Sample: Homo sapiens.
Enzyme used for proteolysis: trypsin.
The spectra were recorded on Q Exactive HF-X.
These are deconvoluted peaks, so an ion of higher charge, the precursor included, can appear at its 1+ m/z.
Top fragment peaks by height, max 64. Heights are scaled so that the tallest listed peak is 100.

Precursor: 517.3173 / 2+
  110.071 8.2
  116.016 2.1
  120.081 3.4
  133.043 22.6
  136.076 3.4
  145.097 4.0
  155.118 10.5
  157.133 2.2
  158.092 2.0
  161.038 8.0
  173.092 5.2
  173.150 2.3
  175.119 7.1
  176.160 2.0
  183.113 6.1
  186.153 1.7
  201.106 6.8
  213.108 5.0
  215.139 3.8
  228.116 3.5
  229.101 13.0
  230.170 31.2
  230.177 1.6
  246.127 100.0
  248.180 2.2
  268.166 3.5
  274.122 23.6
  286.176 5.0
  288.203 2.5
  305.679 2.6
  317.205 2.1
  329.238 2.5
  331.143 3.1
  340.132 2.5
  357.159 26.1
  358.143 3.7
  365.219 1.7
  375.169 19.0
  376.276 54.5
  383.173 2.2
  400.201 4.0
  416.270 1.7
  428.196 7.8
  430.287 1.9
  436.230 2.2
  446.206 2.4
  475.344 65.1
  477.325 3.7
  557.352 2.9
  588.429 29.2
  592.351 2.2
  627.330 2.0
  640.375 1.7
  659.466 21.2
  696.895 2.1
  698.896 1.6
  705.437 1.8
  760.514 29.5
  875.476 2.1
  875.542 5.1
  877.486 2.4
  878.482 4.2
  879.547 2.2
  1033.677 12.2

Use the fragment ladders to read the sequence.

The neutral mass is 1032.620 Da for the 2+ precursor at m/z 517.3173.

y series from the C-terminal end, starting value H2O + H+ (19.018):
y1 376.276: +357.258 = K(+229.16)
y2 475.344: +99.068 = V
y3 588.429: +113.085 = L/I
y4 659.466: +71.037 = A
y5 760.514: +101.048 = T
Delta (MH+ - last y): 273.11 = possibly C(+57.02) + L/I, or S + W

Take a proton (1.007) as the start and read the b series from the N-terminus:
b2 274.122: +273.115 = possibly C(+57.02) + L/I, or S + W
b3 375.169: +101.047 = T
b4 446.206: +71.037 = A
From the last b ion to the whole peptide (MH+, less water): 569.41 = unidentified residues

What the steps support is {273.115}TALVK[TMT6plex]; they leave the rest open. L stands for leucine or isoleucine, which have the same mass.

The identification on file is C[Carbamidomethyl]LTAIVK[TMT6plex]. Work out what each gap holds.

Gap 273.115 -> C[Carbamidomethyl]L (273.115)
The peptide's calculated mass is 1032.620 Da.

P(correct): 0.98
Assignments: [(133.043, "a1"), (145.097, "int. TA-CO"), (173.092, "int. TA"), (215.139, "int. LT"), (230.170, "intact tag"), (246.127, "a2"), (268.166, "int. LTA-H2O"), (274.122, "b2"), (286.176, "int. LTA"), (357.159, "b3-H2O"), (375.169, "b3"), (376.276, "y1"), (428.196, "b4-H2O"), (446.206, "b4"), (475.344, "y2"), (588.429, "y3"), (659.466, "y4"), (760.514, "y5")]